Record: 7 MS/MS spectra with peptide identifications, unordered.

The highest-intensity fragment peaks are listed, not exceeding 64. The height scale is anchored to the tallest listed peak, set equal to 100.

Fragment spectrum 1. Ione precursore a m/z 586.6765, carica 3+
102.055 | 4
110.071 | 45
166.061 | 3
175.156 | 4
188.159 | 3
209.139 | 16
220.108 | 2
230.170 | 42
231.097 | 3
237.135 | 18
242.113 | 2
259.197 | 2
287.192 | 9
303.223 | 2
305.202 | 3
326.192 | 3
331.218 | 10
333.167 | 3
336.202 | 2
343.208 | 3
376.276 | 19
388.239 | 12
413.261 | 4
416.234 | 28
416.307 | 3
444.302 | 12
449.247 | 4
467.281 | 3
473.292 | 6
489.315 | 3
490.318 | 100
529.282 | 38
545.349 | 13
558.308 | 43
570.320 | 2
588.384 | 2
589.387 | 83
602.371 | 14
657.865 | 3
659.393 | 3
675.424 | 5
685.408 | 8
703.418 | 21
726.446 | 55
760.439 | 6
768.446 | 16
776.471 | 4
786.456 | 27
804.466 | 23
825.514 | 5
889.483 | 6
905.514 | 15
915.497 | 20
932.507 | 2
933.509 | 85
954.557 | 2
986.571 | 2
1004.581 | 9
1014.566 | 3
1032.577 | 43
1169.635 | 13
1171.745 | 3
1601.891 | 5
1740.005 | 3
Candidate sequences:
  [+229.1629]-TLTGTTEVHVNK[+229.1629] (near certain)
Formula: C71[13C]8H134N18[15N]2O24
Theoretical neutral mass: 1757.0089 Da
Error: -0.7 ppm
Protein match: Collagen alpha-3(VI) chain (Col6a3, E9PWQ3)
Precursor neutral mass: 1757.008 Da
Matched peaks: imm(E) = 102.055, imm(H) = 110.071, int. VH-CO = 209.139, tag ion = 230.170, int. TE = 231.097, int. VH = 237.135, a1 = 303.223, b1 = 331.218, int. VHV = 336.202, y1 = 376.276, y5 2+ = 413.261, a2 = 416.307, b2 = 444.302, y2-NH3 = 473.292, y2 = 490.318, b3 = 545.349, y8-NH3 2+ = 570.320, y3 = 589.387, b4 = 602.371, y10 2+ = 657.865, a5 = 675.424, b5-H2O = 685.408, b5 = 703.418, y4 = 726.446, a6 = 776.471, b6-H2O = 786.456, b6 = 804.466, y5 = 825.514, a7 = 905.514, b7-H2O = 915.497, b7 = 933.509, y6 = 954.557, a8 = 1004.581, b8-H2O = 1014.566, b8 = 1032.577, b9 = 1169.635

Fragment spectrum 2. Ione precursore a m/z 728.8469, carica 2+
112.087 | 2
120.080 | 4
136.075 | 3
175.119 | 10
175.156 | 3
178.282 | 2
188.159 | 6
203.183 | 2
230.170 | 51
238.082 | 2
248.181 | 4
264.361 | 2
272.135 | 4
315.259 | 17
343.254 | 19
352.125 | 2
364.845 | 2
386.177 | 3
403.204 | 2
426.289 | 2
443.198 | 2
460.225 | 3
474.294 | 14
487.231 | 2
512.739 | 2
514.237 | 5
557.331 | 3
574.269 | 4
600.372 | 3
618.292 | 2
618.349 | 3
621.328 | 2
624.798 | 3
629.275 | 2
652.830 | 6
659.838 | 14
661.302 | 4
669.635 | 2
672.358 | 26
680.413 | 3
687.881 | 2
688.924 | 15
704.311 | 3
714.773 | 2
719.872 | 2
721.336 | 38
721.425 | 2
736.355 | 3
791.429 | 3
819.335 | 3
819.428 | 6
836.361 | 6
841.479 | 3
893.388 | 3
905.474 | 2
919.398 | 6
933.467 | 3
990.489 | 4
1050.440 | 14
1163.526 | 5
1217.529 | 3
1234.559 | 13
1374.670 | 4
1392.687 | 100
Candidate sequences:
  [+229.1629]-LMM[+15.9949]DFNGNNR (near certain)
Formula: C57[13C]4H98N17[15N]O19S2
Theoretical neutral mass: 1455.6802 Da
Error: -0.6 ppm
Protein match: APOBEC1 complementation factor (A1cf, Q5YD48)
Precursor neutral mass: 1455.679 Da
Matched peaks: imm(R-NH3) = 112.087, imm(F) = 120.080, y1 = 175.119, tag ion = 230.170, y2-NH3 = 272.135, a1 = 315.259, b1 = 343.254, y3-NH3 = 386.177, y3 = 403.204, y4-NH3 = 443.198, y4 = 460.225, b2 = 474.294, b3-CH4SO = 557.331, y5 = 574.269, b3 = 621.328, b4-CH4SO = 672.358, y6-NH3 = 704.311, y6 = 721.336, b4 = 736.355, y7-NH3 = 819.335, b5-CH4SO = 819.428, y7 = 836.361, y8-CH4SO = 919.398, b6-CH4SO = 933.467, b7-CH4SO = 990.489, y9-CH4SO = 1050.440

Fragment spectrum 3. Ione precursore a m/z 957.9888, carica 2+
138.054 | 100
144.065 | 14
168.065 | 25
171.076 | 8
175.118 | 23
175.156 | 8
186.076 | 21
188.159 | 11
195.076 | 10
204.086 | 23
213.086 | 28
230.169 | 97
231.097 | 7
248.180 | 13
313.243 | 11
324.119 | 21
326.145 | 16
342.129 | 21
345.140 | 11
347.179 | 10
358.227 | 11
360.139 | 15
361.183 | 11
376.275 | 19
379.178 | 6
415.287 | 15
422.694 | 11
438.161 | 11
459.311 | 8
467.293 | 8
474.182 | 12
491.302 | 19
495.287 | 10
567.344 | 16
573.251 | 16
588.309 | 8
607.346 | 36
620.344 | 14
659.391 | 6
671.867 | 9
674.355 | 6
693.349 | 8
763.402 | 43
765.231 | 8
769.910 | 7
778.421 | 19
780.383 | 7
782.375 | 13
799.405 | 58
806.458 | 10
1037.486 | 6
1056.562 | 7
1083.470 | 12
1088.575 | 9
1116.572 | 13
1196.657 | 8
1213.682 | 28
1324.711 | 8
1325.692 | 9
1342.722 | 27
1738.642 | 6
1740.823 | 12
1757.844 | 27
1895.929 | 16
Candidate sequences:
  [+42.0106]-STENVEGK[+229.1629]PNNLGER (near certain)
Formula: C76[13C]4H132N23[15N]O30
Theoretical neutral mass: 1913.9646 Da
Error: -0.8 ppm
Precursor neutral mass: 1913.963 Da
Matched peaks: y1 = 175.118, b2-H2O = 213.086, tag ion = 230.169, b2 = 231.097, int. PNN = 326.145, b3-H2O = 342.129, int. TEN = 345.140, b3 = 360.139, y3 = 361.183, b4 = 474.182, b5 = 573.251, y5 = 588.309, y9 2+ = 607.346, y10 2+ = 671.867, y12-NH3 2+ = 769.910, y12 2+ = 778.421, y7-NH3 = 782.375, y7 = 799.405, a8 = 1088.575, b8 = 1116.572, y9-NH3 = 1196.657, y9 = 1213.682, y10-H2O = 1324.711, y10-NH3 = 1325.692, y10 = 1342.722

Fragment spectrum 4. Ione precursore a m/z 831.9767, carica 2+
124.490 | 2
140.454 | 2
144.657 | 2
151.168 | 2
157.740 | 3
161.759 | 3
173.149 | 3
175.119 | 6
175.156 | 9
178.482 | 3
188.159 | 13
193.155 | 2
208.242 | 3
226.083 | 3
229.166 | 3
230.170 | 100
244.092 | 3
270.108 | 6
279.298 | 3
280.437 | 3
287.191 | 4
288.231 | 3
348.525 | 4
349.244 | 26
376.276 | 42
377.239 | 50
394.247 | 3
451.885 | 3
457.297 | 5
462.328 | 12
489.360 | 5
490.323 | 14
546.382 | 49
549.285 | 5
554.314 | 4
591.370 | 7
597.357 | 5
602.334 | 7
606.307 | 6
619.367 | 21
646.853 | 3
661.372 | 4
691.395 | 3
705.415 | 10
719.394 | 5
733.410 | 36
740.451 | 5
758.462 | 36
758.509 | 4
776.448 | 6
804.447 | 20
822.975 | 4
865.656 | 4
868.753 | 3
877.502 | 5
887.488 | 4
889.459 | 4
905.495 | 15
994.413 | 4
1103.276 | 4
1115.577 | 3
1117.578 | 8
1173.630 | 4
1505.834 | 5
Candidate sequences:
  [+229.1629]-FIENATPDGLK[+229.1629] (near certain)
Formula: C70[13C]8H125N15[15N]2O22
Theoretical neutral mass: 1661.9394 Da
Error: -0.3 ppm
Protein match: Acetyl-coenzyme A thioesterase (Acot12, Q9DBK0)
Precursor neutral mass: 1661.939 Da
Matched peaks: int. EN-H2O = 226.083, tag ion = 230.170, int. EN = 244.092, int. PDG = 270.108, a1 = 349.244, y1 = 376.276, b1 = 377.239, a2 = 462.328, y2 = 489.360, b2 = 490.323, y3 = 546.382, a3 = 591.370, b3 = 619.367, a4 = 705.415, b4 = 733.410, y5-H2O = 740.451, y5 = 758.462, a5 = 776.448, b5 = 804.447, precursor-H2O 2+ = 822.975, a6 = 877.502, b6-H2O = 887.488, b6 = 905.495, b8 = 1117.578, y9 = 1173.630

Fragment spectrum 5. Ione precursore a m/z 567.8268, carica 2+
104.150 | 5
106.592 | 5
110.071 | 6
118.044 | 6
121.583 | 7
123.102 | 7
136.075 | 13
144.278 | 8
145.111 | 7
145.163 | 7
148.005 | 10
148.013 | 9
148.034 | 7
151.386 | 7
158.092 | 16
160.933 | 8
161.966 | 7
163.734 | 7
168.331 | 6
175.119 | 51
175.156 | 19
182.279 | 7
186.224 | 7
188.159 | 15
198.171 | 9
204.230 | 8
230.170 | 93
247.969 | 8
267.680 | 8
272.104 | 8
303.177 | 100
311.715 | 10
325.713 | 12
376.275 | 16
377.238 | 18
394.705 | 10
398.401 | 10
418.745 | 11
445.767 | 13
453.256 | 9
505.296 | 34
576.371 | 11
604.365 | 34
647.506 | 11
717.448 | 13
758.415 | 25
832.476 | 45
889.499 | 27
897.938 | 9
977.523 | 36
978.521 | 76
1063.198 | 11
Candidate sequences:
  [+229.1629]-FGAVLDGAR (near certain)
Formula: C48[13C]4H84N13[15N]O14
Theoretical neutral mass: 1133.6396 Da
Error: -0.5 ppm
Protein match: Kinesin-like protein KIF12 (Kif12, Q9D2Z8)
Precursor neutral mass: 1133.639 Da
Matched peaks: y1-NH3 = 158.092, y1 = 175.119, tag ion = 230.170, y3 = 303.177, b1 = 377.238, b3 = 505.296, a4 = 576.371, b4 = 604.365, b5 = 717.448, y8 = 758.415, b6 = 832.476, b7 = 889.499

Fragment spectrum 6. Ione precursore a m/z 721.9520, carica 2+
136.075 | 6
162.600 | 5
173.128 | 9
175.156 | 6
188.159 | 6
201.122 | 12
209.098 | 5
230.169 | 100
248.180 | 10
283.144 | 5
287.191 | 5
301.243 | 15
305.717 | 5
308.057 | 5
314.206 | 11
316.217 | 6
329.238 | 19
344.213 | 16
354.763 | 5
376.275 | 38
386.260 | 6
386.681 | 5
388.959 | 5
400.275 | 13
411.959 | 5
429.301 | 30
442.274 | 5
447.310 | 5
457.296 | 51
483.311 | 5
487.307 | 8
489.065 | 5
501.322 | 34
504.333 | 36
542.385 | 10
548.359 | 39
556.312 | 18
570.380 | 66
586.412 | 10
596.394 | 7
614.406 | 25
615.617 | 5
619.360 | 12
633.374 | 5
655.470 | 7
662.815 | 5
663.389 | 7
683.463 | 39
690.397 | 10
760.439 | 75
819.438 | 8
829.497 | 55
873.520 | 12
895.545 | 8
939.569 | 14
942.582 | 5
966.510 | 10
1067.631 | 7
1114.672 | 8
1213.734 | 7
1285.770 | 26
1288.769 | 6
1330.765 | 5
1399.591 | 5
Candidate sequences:
  [+229.1629]-VATLPLDQK[+229.1629] (near certain)
Formula: C60[13C]8H117N13[15N]2O18
Theoretical neutral mass: 1441.8910 Da
Error: -1.1 ppm
Protein match: Major facilitator superfamily domain containing 4B5 (Mfsd4b5, E9PYY6)
Precursor neutral mass: 1441.889 Da
Matched peaks: tag ion = 230.169, a1 = 301.243, b1 = 329.238, y1 = 376.275, b2 = 400.275, b3-H2O = 483.311, y2-NH3 = 487.307, b3 = 501.322, y2 = 504.333, a4 = 586.412, b4-H2O = 596.394, b4 = 614.406, y3 = 619.360, y5 = 829.497, b7 = 939.569, y6 = 942.582, b8 = 1067.631, y8 = 1114.672

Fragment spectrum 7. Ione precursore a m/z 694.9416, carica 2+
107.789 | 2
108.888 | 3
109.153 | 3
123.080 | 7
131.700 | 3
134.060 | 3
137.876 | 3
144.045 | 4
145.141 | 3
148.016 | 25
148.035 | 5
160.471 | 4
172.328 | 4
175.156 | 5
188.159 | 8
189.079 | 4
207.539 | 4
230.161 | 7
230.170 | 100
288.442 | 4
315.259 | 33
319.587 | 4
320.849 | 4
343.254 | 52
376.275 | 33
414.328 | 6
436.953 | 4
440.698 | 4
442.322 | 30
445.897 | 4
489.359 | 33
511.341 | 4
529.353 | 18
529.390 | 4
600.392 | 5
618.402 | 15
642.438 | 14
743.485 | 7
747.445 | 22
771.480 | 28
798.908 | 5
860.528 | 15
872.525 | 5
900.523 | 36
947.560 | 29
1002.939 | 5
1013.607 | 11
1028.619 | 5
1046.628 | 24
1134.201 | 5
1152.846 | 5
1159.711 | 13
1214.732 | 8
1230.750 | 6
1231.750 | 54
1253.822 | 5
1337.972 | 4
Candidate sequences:
  [+229.1629]-LVSLEELK[+229.1629] (near certain)
Formula: C58[13C]8H115N11[15N]2O18
Theoretical neutral mass: 1387.8692 Da
Error: -0.4 ppm
Protein match: Desmoplakin (Dsp, E9Q557)
Precursor neutral mass: 1387.869 Da
Matched peaks: tag ion = 230.170, a1 = 315.259, b1 = 343.254, y1 = 376.275, a2 = 414.328, b2 = 442.322, y2 = 489.359, b3-H2O = 511.341, b3 = 529.353, y3-H2O = 600.392, y3 = 618.402, b4 = 642.438, a5 = 743.485, y4 = 747.445, b5 = 771.480, y5 = 860.528, a6 = 872.525, b6 = 900.523, y6 = 947.560, b7 = 1013.607, y7-H2O = 1028.619, y7 = 1046.628

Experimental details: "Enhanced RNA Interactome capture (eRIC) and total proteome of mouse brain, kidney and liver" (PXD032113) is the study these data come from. This sample is of Mus musculus origin. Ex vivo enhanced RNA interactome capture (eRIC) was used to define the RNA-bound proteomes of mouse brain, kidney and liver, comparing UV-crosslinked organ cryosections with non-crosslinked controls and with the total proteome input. Proteins were subjected to digestion with trypsin. Instrument used: Orbitrap Fusion Lumos.